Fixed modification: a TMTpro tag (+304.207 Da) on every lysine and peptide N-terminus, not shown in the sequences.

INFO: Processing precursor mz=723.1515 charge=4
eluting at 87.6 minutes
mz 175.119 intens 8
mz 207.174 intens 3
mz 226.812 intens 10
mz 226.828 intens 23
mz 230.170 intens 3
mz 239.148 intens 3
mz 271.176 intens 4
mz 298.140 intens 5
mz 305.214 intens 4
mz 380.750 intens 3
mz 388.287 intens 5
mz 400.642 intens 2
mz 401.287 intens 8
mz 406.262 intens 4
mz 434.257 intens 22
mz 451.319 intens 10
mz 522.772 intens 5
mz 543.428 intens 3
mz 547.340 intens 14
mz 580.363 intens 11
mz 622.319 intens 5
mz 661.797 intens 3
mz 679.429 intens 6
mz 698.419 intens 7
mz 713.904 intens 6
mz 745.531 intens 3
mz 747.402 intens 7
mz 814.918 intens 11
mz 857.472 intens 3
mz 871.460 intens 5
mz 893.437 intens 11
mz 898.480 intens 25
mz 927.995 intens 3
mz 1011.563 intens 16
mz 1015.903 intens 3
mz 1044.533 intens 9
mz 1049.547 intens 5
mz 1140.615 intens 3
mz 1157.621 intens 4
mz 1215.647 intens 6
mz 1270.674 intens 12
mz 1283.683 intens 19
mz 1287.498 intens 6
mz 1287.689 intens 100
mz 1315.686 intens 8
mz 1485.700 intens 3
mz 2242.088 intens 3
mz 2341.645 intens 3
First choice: AMDVDGMGDKIIDQLVEK (prob. 0.99)
Modifications: only the fixed ones | Theoretical neutral mass: 2888.5809 Da | Mass error: -1.4 ppm | Cleavages seen: 9 of 17 | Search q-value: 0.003 | Order not fixed by the main ion series: A1-D3, V4-G6, M7-K10, D13-Q14
Annotated peaks: whole tag (305.214), y1 (451.319), y2 (580.363), b3 (622.319), y3 (679.429), b10^2+ (814.918), b11^2+ (871.460), b6 (893.437), b12^2+ (927.995), b14^2+ (1049.547)

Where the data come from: Proteins were subjected to digestion with trypsin. Instrument: Orbitrap Fusion Lumos.